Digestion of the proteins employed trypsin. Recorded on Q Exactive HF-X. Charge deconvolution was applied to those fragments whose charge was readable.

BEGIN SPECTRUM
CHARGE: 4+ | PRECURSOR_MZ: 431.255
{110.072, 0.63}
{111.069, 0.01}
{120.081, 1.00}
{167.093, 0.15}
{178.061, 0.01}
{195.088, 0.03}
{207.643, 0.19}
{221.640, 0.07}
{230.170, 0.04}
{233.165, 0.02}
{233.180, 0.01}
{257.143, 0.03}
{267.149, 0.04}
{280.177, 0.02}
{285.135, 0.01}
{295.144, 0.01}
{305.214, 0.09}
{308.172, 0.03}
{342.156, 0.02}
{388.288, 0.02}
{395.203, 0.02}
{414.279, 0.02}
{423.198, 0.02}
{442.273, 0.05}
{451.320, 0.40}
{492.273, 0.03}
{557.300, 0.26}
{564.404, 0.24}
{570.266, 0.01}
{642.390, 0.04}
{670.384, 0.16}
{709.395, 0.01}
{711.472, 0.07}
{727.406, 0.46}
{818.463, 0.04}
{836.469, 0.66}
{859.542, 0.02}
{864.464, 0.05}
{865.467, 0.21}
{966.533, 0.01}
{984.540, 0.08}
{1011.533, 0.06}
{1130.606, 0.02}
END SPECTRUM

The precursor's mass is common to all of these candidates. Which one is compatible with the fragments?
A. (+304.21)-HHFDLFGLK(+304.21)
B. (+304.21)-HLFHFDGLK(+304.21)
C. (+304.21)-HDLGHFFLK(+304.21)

Option: C; peptide: (+304.21)-HDLGHFFLK(+304.21). For the b and y ions, the match counts are 4 for A, 4 for B and 10 for C.

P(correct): 99%
Marked peaks:
- 120.08: immonium F
- 836.47: a5
- 110.07: immonium H
- 727.41: b4
- 451.32: y1
- 557.30: b2
- 564.40: y2
- 670.38: b3
- 167.09: int(GH-28)
- 305.21: tag ion
- 221.64: b1(2+)
- 711.47: y3
- 1011.53: b6
- 864.46: b5
- 442.27: b1
- 642.39: a3
- 267.15: int(FF-28)
- 195.09: int(GH)
- 308.17: int(LGH)
- 423.20: int(DLGH)
- 414.28: a1
- 342.16: int(GHF)
- 285.14: int(HF)
- 295.14: int(FF)
- 709.40: b4-18